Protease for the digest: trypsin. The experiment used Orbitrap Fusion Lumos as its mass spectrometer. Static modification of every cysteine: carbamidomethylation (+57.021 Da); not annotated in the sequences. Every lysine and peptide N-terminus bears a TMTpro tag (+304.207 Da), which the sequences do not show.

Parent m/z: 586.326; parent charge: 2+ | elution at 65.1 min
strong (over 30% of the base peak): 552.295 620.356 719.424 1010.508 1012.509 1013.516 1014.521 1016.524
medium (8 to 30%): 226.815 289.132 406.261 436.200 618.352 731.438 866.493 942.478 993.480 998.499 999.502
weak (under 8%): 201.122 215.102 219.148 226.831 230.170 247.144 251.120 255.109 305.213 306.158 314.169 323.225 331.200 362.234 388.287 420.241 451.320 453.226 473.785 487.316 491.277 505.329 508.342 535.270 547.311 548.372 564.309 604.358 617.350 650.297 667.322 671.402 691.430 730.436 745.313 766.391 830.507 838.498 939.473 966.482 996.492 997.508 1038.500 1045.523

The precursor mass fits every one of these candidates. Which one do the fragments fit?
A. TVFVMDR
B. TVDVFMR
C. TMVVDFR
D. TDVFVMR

TVDVFMR (B).

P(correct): 98%
Peak annotations: 289.132 y2-17, 305.213 cleaved tag, 306.158 y2, 314.169 internal VDV, 406.261 b1, 436.200 y3-17, 453.226 y3, 487.316 b2-18, 505.329 b2, 535.270 y4-17, 552.295 y4, 620.356 b3, 650.297 y5-17, 667.322 y5, 691.430 a4, 719.424 b4, 766.391 y6, 838.498 a5, 866.493 b5